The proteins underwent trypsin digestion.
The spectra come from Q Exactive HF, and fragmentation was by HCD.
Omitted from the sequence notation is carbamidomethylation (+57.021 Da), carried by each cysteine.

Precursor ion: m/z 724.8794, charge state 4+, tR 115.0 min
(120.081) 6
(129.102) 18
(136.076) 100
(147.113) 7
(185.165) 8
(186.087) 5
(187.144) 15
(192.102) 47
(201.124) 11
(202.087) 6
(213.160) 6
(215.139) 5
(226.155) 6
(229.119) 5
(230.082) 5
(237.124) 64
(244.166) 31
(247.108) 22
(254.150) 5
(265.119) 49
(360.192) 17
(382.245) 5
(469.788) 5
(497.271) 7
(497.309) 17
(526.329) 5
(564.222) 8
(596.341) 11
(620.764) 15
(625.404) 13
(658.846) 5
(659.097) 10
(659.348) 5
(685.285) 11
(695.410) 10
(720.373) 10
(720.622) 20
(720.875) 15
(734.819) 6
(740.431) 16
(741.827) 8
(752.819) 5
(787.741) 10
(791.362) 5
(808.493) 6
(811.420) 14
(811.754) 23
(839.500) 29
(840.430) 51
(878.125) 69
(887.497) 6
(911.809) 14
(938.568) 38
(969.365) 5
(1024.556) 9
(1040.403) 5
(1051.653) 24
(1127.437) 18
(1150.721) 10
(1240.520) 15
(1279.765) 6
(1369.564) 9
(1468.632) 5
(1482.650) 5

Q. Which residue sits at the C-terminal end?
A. K (lysine).

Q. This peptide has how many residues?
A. It has 28 residues.

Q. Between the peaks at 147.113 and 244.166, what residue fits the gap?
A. Subtraction gives 97.053, which matches the residue mass of proline (P) (97.053).

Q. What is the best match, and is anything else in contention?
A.
1. YTISASNAHGNDSADIEVIVVDKPGVPK (prob. 99%)

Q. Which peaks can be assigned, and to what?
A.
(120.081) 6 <?>
(129.102) 18 <y(1)-H2O>
(136.076) 100 <immonium Y>
(147.113) 7 <y(1)>
(185.165) 8 <VI-CO internal>
(186.087) 5 <NA internal>
(187.144) 15 <TI-CO internal>
(192.102) 47 <?>
(201.124) 11 <IS internal>
(202.087) 6 <?>
(213.160) 6 <VI internal>
(215.139) 5 <TI internal>
(226.155) 6 <y(2)-H2O>
(229.119) 5 <DI internal>
(230.082) 5 <?>
(237.124) 64 <a(2)>
(244.166) 31 <y(2)>
(247.108) 22 <b(2)-H2O>
(254.150) 5 <PGV internal>
(265.119) 49 <b(2)>
(360.192) 17 <b(3)-H2O>
(382.245) 5 <y(4)-H2O>
(469.788) 5 <y(9)(2+)>
(497.271) 7 <?>
(497.309) 17 <y(5)>
(526.329) 5 <y(10)(2+)>
(564.222) 8 <?>
(596.341) 11 <?>
(620.764) 15 <?>
(625.404) 13 <y(6)>
(658.846) 5 <y(26)(4+)>
(659.097) 10 <y(26)(4+) M+1>
(659.348) 5 <y(26)(4+) M+2>
(685.285) 11 <?>
(695.410) 10 <?>
(720.373) 10 <parent-H2O(4+)>
(720.622) 20 <parent-NH3(4+)>
(720.875) 15 <parent-NH3(4+) M+1>
(734.819) 6 <?>
(740.431) 16 <y(7)>
(741.827) 8 <?>
(752.819) 5 <b(15)(2+)>
(787.741) 10 <y(23)(3+)>
(791.362) 5 <b(8)-NH3>
(808.493) 6 <?>
(811.420) 14 <y(24)(3+)>
(811.754) 23 <y(24)(3+) M+1>
(839.500) 29 <y(8)>
(840.430) 51 <y(25)(3+)>
(878.125) 69 <y(26)(3+)>
(887.497) 6 <?>
(911.809) 14 <y(27)(3+)>
(938.568) 38 <y(9)>
(969.365) 5 <?>
(1024.556) 9 <?>
(1040.403) 5 <?>
(1051.653) 24 <y(10)>
(1127.437) 18 <?>
(1150.721) 10 <y(11)>
(1240.520) 15 <?>
(1279.765) 6 <y(12)>
(1369.564) 9 <?>
(1468.632) 5 <?>
(1482.650) 5 <?>